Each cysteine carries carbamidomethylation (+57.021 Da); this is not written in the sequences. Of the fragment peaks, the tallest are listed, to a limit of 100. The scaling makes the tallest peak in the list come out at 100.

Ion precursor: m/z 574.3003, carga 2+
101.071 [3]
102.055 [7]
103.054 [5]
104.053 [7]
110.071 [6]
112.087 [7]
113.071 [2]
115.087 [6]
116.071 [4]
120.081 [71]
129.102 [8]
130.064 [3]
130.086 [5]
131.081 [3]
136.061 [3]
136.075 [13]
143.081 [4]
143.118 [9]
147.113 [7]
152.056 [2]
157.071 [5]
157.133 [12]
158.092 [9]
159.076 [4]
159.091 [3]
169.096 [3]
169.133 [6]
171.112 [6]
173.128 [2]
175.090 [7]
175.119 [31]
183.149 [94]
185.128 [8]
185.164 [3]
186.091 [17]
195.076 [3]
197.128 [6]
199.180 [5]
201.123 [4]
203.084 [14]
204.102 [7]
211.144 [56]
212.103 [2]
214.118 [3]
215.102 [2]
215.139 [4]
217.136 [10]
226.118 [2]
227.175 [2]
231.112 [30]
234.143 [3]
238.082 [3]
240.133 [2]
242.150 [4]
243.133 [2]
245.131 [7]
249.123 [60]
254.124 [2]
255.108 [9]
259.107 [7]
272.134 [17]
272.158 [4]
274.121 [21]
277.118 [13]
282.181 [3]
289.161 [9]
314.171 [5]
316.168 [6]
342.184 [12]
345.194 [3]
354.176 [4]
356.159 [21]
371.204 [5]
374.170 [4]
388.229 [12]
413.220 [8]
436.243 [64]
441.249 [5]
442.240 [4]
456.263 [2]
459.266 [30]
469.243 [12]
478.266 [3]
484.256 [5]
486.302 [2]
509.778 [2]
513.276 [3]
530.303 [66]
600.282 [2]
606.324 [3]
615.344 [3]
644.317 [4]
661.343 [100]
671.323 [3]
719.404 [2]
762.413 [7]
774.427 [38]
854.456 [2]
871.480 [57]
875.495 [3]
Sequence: EFPLMAAVNR
Confidence in the match: high
Modifications: none
Elemental formula: C51H82N14O14S
Theoretical neutral mass: 1146.5856 Da
Precursor error: +0.4 ppm
Intensity explained: 78%
Protein: Cytosol aminopeptidase domain-containing protein (Bma-lap-2, A0A4E9FSX9)
Observed mass: 1146.586 Da
Order not shown by the fragments: none
Peak assignments:
m/z 102.055: a1
m/z 104.053: imm M
m/z 112.087: imm R-NH3
m/z 115.087: internal AA-CO
m/z 120.081: imm F
m/z 143.081: internal AA
m/z 143.118: internal AV-CO
m/z 158.092: y1-NH3
m/z 171.112: internal AV
m/z 175.090: internal MA-CO
m/z 175.119: y1
m/z 183.149: internal PL-CO
m/z 203.084: internal MA
m/z 211.144: internal PL
m/z 214.118: internal VN
m/z 217.136: internal LM-CO
m/z 242.150: internal AAV
m/z 245.131: internal LM
m/z 249.123: a2
m/z 259.107: b2-H2O
m/z 272.134: y2-NH3
m/z 274.121: internal MAA
m/z 277.118: b2
m/z 289.161: y2
m/z 316.168: internal LMA
m/z 342.184: internal PLM
m/z 356.159: b3-H2O
m/z 371.204: y3-NH3
m/z 374.170: b3
m/z 388.229: y3
m/z 413.220: internal PLMA
m/z 436.243: y8++
m/z 442.240: y4-NH3
m/z 459.266: y4
m/z 469.243: b4-H2O
m/z 484.256: internal PLMAA
m/z 509.778: y9++
m/z 513.276: y5-NH3
m/z 530.303: y5
m/z 600.282: b5-H2O
m/z 644.317: y6-NH3
m/z 661.343: y6
m/z 671.323: b6-H2O
m/z 774.427: y7
m/z 854.456: y8-NH3
m/z 871.480: y8

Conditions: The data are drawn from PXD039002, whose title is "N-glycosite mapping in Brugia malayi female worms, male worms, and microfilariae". Origin (species): Brugia malayi. The sample: material: microfilariae; time: microfilariae; treatment: PNGase F deglycosylation in 18O water; extract: total tryptic peptides (no enrichment). Enzyme used for proteolysis: trypsin. Mass spectrometer Q Exactive, fragmentation HCD.